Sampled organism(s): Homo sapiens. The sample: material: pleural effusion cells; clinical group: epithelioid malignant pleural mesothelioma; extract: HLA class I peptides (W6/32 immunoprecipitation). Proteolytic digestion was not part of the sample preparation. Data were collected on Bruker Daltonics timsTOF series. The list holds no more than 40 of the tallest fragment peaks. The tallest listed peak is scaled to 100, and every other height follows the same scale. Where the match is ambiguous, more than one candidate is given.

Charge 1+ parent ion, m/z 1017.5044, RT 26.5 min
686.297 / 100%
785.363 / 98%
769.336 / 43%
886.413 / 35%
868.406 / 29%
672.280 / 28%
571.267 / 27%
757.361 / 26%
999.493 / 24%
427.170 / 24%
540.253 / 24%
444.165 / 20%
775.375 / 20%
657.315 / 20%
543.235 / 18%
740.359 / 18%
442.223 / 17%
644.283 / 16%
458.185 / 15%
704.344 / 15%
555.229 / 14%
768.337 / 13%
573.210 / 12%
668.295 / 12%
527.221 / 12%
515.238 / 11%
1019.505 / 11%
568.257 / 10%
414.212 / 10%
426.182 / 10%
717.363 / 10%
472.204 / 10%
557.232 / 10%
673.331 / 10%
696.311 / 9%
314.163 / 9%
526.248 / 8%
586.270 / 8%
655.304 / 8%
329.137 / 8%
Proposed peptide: LEAQEDVTL
Confidence: 0.99
Modifications: none; Calculated mass: 1016.5026 Da; Precursor mass error: -5.4 ppm; Matched intensity: 57%; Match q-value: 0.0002; From protein: Exocyst complex component 7 (EXOC7, Q9UPT5); Species: Homo sapiens
Interpreted peaks: 314.163 is b3 | 442.223 is b4 | 444.165 is AQED internal | 458.185 is EAQE internal | 472.204 is QEDV internal | 571.267 is b5 | 668.295 is b6-H2O | 686.297 is b6 | 704.344 is y6 | 757.361 is y7-H2O | 768.337 is b7-NH3 | 775.375 is y7 | 785.363 is b7 | 868.406 is b8-H2O | 886.413 is b8 | 999.493 is p-H2O